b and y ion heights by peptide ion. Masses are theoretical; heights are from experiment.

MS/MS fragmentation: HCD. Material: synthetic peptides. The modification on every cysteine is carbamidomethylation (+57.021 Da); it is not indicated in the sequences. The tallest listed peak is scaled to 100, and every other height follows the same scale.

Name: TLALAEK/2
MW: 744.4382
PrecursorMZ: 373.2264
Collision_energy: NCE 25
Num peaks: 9
147.113 4 y1
215.139 26 b2
276.155 7 y2
286.176 4 b3
322.703 3 y6(2+)
347.193 14 y3
460.277 13 y4
531.314 100 y5
644.398 9 y6

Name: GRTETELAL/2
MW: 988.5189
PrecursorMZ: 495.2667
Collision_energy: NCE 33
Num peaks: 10
132.102 36 y1
203.139 26 y2
214.130 1 b2
337.659 3 b6(2+)
394.201 2 b7(2+)
444.220 5 b4
545.268 6 b5
674.310 100 b6
787.394 61 b7
858.432 37 b8

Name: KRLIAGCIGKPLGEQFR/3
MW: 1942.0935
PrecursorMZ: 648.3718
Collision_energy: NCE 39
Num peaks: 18
175.119 47 y1
285.203 5 b2
290.148 3 y4(2+)
322.187 3 y2
400.234 3 b7(2+)
423.727 8 y7(2+)
450.246 14 y3
511.371 3 b4
582.409 4 b5
636.310 34 y5
639.430 9 b6
749.394 25 y6
799.461 13 b7
846.447 100 y7
969.566 14 b9
974.542 4 y8
1031.563 9 y9
1097.661 6 b10

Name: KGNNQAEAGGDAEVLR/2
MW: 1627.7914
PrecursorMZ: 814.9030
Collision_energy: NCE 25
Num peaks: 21
175.119 32 y1
288.203 7 y2
387.271 25 y3
542.268 11 b5
587.351 100 y5
613.305 11 b6
621.771 7 b13(2+)
742.348 43 b7
750.856 39 y15(2+)
759.400 11 y7
813.385 29 b8
816.421 71 y8
887.458 71 y9
1016.501 71 y10
1042.455 93 b11
1087.538 61 y11
1215.596 21 y12
1242.535 14 b13
1341.603 7 b14
1454.687 25 b15
1500.704 36 y15